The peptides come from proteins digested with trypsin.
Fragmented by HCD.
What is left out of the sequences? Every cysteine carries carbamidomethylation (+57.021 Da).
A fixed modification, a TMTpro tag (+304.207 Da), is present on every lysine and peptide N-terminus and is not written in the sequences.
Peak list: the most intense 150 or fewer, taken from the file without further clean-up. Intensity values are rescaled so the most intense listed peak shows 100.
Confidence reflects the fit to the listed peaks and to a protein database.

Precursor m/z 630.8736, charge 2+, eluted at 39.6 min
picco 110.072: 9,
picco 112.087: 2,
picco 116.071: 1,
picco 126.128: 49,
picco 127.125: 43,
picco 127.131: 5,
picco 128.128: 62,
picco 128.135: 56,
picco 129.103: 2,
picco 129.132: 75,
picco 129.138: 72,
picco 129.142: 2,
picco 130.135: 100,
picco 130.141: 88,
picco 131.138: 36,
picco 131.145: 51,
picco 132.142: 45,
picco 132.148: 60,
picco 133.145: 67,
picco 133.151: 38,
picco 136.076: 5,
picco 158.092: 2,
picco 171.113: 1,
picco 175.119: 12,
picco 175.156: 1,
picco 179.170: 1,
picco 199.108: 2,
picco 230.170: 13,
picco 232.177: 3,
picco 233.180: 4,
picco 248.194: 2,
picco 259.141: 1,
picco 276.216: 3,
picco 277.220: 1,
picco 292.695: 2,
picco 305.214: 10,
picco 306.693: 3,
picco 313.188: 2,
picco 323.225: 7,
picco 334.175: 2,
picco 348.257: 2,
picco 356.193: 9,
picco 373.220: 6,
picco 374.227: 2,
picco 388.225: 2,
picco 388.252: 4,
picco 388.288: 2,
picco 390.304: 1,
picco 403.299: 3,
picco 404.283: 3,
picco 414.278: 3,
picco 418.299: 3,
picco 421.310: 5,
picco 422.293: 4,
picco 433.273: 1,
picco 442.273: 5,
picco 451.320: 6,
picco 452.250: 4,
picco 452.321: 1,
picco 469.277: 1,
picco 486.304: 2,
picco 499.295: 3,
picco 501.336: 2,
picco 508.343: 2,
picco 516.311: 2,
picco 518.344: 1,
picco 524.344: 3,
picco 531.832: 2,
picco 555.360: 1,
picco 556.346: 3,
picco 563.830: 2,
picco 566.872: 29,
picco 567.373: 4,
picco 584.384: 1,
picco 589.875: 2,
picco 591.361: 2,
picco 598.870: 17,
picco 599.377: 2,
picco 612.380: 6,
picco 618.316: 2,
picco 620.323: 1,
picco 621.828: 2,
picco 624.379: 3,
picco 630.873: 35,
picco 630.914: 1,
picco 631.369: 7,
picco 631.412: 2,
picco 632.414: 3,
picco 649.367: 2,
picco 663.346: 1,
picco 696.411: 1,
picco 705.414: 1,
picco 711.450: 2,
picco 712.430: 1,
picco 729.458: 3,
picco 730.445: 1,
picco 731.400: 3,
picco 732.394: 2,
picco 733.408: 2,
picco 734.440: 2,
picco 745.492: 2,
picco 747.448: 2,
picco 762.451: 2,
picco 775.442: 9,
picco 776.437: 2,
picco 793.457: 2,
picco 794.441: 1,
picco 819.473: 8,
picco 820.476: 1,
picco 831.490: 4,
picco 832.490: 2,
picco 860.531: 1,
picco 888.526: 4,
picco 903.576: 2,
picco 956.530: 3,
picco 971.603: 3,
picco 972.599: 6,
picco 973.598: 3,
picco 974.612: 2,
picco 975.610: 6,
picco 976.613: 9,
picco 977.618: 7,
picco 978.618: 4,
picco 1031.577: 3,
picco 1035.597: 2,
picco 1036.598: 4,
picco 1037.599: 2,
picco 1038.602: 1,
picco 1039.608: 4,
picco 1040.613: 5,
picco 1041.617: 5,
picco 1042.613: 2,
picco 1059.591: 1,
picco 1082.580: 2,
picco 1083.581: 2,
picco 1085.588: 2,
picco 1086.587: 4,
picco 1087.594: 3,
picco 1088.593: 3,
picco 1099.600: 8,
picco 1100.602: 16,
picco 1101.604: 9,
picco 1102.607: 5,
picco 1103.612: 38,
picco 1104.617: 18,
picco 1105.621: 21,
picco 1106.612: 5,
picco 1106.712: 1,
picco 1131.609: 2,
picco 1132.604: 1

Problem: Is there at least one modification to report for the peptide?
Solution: Modifications to report: none.

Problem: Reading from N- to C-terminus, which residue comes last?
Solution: Arginine, R.

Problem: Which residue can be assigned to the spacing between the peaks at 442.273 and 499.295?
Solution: Peak-to-peak difference 57.022; matches glycine (G), residue mass 57.021.

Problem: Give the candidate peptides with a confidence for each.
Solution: {"HGLYLPTR": "near certain, 99%"}

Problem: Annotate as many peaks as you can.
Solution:
m/z 110.072: imm(H)
m/z 112.087: imm(R-NH3)
m/z 126.128: tag reporter
m/z 127.125: tag reporter
m/z 127.131: tag reporter
m/z 128.128: tag reporter
m/z 128.135: tag reporter
m/z 129.132: tag reporter
m/z 129.138: tag reporter
m/z 129.142: tag reporter
m/z 130.135: tag reporter
m/z 130.141: tag reporter
m/z 131.138: tag reporter
m/z 131.145: tag reporter
m/z 132.142: tag reporter
m/z 132.148: tag reporter
m/z 133.145: tag reporter
m/z 133.151: tag reporter
m/z 136.076: imm(Y)
m/z 158.092: y1-NH3
m/z 175.119: y1
m/z 259.141: y2-NH3
m/z 305.214: whole tag
m/z 334.175: internal-GLY
m/z 356.193: y3-NH3
m/z 373.220: y3
m/z 374.227: y3 iso1
m/z 388.225: b4 2+
m/z 414.278: a1
m/z 442.273: b1
m/z 469.277: y4-NH3
m/z 486.304: y4
m/z 499.295: b2
m/z 584.384: a3
m/z 612.380: b3
m/z 630.873: prec 2+
m/z 649.367: y5
m/z 747.448: a4
m/z 762.451: y6
m/z 775.442: b4
m/z 819.473: y7
m/z 820.476: y7 iso1
m/z 860.531: a5
m/z 888.526: b5

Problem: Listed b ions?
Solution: b1, b2, b3, b4 and b5.

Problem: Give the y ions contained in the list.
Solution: y1, y3, y4, y5, y6 and y7.